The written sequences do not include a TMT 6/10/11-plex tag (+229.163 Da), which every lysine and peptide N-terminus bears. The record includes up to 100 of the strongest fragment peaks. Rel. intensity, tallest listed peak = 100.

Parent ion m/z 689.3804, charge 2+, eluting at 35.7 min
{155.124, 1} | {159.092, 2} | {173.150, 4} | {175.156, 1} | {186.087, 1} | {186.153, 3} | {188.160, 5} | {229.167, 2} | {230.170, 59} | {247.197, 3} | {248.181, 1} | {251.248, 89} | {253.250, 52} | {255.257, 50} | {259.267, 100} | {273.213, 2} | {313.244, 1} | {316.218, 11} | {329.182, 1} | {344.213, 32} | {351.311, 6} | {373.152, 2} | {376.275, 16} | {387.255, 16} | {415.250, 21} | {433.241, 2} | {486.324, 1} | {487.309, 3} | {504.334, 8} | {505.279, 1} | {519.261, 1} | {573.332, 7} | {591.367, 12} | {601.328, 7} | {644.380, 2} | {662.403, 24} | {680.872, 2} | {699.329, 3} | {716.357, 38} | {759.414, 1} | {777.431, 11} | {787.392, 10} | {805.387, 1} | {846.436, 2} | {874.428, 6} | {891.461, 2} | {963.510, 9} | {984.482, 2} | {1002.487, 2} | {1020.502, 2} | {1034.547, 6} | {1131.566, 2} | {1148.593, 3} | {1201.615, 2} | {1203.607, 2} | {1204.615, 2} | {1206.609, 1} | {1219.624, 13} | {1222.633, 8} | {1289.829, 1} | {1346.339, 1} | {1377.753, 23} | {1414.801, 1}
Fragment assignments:
376.275: y1 +K
504.334: y2 +Q
591.367: y3 +S
662.403: y4 +A
777.431: y5 +D
963.510: y6 +W
1034.547: y7 +A
344.213: b1 +N
415.250: b2 +A
601.328: b3 +W
716.357: b4 +D
787.392: b5 +A
874.428: b6 +S
1002.487: b7 +Q
486.324: y2-H2O
487.309: y2-NH3
759.414: y5-H2O
699.329: b4-NH3
984.482: b7-H2O
316.218: a1
387.255: a2
573.332: a3
846.436: a6
680.872: parent-NH3^2
1377.753: parent
373.152: int. AWD
159.092: Imm-W
230.170: intact tag
Top candidate: NAWDASQK [confident, 99%]
Modified residues: only the fixed ones | Chemical formula: C55[13C]8H98N14[15N]2O18 | Theoretical neutral mass: 1376.7454 Da | Precursor error: +0.6 ppm | Matched intensity: 48% | Source protein: Uncharacterized protein (KIW84_040763, A0A9D5AKI1) | Position in protein: 134-141 | Protein's organism: Pisum sativum | Precursor neutral mass: 1376.746 Da

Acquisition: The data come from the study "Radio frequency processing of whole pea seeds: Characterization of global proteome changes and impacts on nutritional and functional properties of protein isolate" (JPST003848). Sample source (organism): Lathyrus oleraceus subsp. oleraceus. Cleavage enzyme: trypsin. Instrument | Q Exactive.